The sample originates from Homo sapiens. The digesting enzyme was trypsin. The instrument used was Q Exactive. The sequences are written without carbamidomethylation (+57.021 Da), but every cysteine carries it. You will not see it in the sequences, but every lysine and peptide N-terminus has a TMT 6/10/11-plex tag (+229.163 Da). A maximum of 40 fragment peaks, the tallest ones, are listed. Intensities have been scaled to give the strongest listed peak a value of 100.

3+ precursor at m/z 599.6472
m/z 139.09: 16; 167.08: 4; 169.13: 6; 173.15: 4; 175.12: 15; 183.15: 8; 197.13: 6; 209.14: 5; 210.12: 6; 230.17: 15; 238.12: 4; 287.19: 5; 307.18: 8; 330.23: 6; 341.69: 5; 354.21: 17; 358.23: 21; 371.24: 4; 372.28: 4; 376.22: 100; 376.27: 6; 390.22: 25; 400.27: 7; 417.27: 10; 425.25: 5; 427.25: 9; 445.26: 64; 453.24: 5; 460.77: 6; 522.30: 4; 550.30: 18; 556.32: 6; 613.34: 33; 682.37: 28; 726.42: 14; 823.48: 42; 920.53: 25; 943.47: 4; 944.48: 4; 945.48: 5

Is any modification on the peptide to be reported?
Yes, it bears phosphorylation on S5.

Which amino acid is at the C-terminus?
Residue: arginine (R).

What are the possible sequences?
1. QSPAS[Phospho]PPPLGGGAPVR | confident, 99%

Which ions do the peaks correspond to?
PV-CO internal 169.13, y1 175.12, PV internal 197.13, whole tag 230.17, y7^2+ 307.18, a1 330.23, y3-NH3 354.21, b1 358.23, y3 371.24, a2 417.27, y4-NH3 425.25, b2-H2O 427.25, b2 445.26, PLGGGA internal 453.24, y10^2+ 460.77, y6 556.32, b5-H3PO4 682.37, y8 726.42, y9 823.48, y10 920.53

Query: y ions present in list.
y1, y3, y6, y7, y8, y9 and y10.

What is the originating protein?
Protein scribble homolog (SCRIB, Q14160), residues 1444 to 1459.

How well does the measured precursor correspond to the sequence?
Compared with the calculated m/z (599.6468), the error amounts to +0.7 ppm.